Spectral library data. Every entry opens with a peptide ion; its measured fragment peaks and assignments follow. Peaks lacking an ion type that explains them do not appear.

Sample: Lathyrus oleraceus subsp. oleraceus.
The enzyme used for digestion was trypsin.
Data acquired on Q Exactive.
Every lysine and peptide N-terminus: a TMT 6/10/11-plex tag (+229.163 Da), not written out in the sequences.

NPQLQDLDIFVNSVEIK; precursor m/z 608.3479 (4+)
120.081 41 Imm-F
184.072 4 int NS-H2O
201.123 24 int DL-CO
202.082 5 int NS
219.149 14 int FV-CO
229.118 23 int DL
230.170 33 intact tag
233.165 4 int IF-CO
242.149 4 int QL
244.092 12 int QD
247.144 7 int FV
261.159 3 int IF
283.140 8 int VNS-H2O
301.151 3 int VNS
316.218 6 a1
344.145 16 int DLD
344.213 85 b1
357.177 8 int LQD
376.186 6 int DIF
376.275 74 y1
441.265 8 b2
472.202 7 int QDLD
489.360 48 y2
541.328 16 a3
552.298 7 b3-NH3
569.324 100 b3
600.391 12 y3-H2O
618.402 69 y3
654.412 5 a4
665.384 6 b4-NH3
682.408 38 b4
717.470 10 y4
804.505 8 y5
810.465 9 b5
908.469 3 b6-NH3
918.543 8 y6
925.494 32 b6
1017.622 3 y7
1136.584 7 b8-NH3
1153.606 38 b8
Chance of being right: 99%

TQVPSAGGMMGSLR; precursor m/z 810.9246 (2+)
158.092 8 y1-NH3
175.119 26 y1
185.092 5 int PS
230.170 55 intact tag
271.177 6 y2-NH3
288.203 5 y2
303.223 15 a1
331.218 41 b1
358.208 3 y3-NH3
370.172 6 int PSAGG
431.282 19 a2
432.257 4 y4
441.266 14 b2-H2O
459.276 100 b2
501.213 7 int PSAGGM
530.350 36 a3
546.270 4 y5-NH3
558.345 42 b3
563.300 4 y5
791.361 4 y8-NH3
802.414 4 parent-NH3^2
808.379 5 y8
879.418 5 y9
927.513 17 b8
966.450 11 y10
1030.557 5 a9
1045.495 5 y11-H2O
1058.553 8 b9
1063.502 94 y11
1162.571 10 y12
1273.608 6 y13-NH3
1290.631 9 y13
1620.846 32 parent
Chance of being right: 99%